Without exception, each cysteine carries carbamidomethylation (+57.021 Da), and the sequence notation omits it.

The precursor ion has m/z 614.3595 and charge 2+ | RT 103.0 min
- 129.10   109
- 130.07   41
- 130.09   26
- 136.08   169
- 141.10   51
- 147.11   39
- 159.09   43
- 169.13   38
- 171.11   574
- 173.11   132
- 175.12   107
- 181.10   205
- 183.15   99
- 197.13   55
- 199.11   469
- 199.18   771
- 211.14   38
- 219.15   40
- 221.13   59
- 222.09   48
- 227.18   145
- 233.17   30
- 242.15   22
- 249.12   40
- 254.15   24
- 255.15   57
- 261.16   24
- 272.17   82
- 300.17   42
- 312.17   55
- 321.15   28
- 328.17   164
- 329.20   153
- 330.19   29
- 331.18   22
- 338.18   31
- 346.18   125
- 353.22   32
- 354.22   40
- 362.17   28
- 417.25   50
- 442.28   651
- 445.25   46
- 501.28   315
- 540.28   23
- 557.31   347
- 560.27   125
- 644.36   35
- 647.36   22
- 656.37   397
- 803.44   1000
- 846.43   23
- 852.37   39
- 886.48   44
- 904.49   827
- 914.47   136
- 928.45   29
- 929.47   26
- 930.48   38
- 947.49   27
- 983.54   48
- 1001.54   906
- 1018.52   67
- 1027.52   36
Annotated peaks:
* 803.44 = y7+
* 1001.54 = y9+
* 904.49 = y8+
* 199.18 = a2+
* 442.28 = y4+
* 171.11 = int. IG
* 199.11 = int. PT
* 656.37 = y6+
* 557.31 = y5+
* 501.28 = y9++
* 181.10 = int. PT-H2O
* 328.17 = int. PTF-H2O
* 329.20 = y3+
* 227.18 = b2+
* 560.27 = int. PTFVD
* 346.18 = int. PTF
* 175.12 = y1+
* 183.15 = int. IP-CO
* 272.17 = y2+
* 221.13 = int. TF-CO
* 255.15 = y2-NH3+
* 312.17 = y3-NH3+
* 983.54 = y9-H2O+
* 445.25 = int. PTFV
* 886.48 = y8-H2O+
* 249.12 = int. TF
* 211.14 = int. IP
* 362.17 = int. FVD
* 540.28 = y5-NH3+
Call: LIPTFVDIGPR [99%]
Elemental formula: C58H94N14O15; Explained intensity: 83%; Bond coverage: 9 of 10; Source protein: SHSP domain-containing protein (A0A8R2LV58); Residues: 60-70; Residues the ladder does not order: none

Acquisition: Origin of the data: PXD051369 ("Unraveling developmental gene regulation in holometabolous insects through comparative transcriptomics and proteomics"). The sample analysed here came from Bombyx mori. Sample conditions: material: whole animal; time: egg, freshly laid (white); stage: egg. Enzymatic digestion was performed using trypsin. Fragmentation was carried out by HCD, with Orbitrap Exploris 480 as the instrument.